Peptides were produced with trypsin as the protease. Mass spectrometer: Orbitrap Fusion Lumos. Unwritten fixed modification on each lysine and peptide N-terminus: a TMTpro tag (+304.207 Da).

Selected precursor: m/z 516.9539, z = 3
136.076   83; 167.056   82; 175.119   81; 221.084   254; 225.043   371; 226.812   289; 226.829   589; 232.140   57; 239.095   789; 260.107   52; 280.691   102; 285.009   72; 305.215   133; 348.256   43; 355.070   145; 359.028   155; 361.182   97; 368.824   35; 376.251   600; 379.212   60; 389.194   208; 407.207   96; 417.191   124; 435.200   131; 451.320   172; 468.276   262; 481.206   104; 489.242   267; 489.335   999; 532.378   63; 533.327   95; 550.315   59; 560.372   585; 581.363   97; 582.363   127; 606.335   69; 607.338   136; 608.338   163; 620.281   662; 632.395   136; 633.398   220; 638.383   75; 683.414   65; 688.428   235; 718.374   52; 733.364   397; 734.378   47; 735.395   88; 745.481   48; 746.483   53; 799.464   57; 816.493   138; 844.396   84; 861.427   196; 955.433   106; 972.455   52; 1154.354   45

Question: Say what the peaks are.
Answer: 232.140 (y2+) | 260.107 (int. MQ) | 305.215 (intact tag) | 348.256 (a1+) | 361.182 (y3+) | 376.251 (b1+) | 489.242 (y4+) | 489.335 (b2+) | 532.378 (a3+) | 560.372 (b3+) | 620.281 (y5+) | 688.428 (b4+) | 733.364 (y6+) | 799.464 (b5-NH3+) | 816.493 (b5+) | 844.396 (y7-NH3+) | 861.427 (y7+) | 972.455 (y8-NH3+)

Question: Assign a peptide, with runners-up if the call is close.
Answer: ALAQQLMQERG (prob. 0.99)

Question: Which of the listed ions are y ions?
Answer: y2, y3, y4, y5, y6 and y7.